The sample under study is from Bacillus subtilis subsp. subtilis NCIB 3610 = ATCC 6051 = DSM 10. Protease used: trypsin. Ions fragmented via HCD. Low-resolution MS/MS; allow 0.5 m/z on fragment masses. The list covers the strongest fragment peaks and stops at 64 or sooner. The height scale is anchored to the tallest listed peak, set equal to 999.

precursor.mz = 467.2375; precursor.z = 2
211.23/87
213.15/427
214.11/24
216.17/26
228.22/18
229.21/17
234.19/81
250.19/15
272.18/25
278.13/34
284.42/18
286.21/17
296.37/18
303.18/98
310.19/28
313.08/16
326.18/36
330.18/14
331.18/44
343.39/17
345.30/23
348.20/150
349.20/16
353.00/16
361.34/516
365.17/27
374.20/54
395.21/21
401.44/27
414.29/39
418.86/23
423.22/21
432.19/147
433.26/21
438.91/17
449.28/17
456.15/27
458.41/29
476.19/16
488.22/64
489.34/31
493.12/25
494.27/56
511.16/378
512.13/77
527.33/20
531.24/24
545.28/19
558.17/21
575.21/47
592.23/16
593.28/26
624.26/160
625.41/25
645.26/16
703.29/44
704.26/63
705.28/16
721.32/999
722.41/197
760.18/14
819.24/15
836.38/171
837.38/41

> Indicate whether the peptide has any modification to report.
No, none.

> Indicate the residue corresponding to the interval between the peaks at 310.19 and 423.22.
The peaks are 113.03 apart, matching leucine or isoleucine (L/I) with residue mass 113.08.

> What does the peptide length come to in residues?
Length: 8 residues.

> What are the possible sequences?
PDPIYNSK
Chance of being right: 0.99

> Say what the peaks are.
y2+ +SK 234.19, y3+ +N 348.20, y4+ +Y 511.16, y5+ +I 624.26, y6+ +P 721.32, y6++ 361.34, y7+ +D 836.38, b2+ +PD 213.15, b3+ +P 310.19, b4+ +I 423.22, y2-H2O+ 216.17, y3-NH3+ 331.18, y4-H2O+ 493.12, y4-NH3+ 494.27, y6-H2O+ 703.29, y6-NH3+ 704.26, a4+ 395.21, y4+ isotope 512.13, y5+ isotope 625.41, y6-NH3+ isotope 705.28, y6+ isotope 722.41, y7+ isotope 837.38

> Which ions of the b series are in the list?
b2, b3 and b4.

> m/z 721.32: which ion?
The signal at m/z 721.32 corresponds to y6+, namely the last 6 residues (PIYNSK), charge 1+.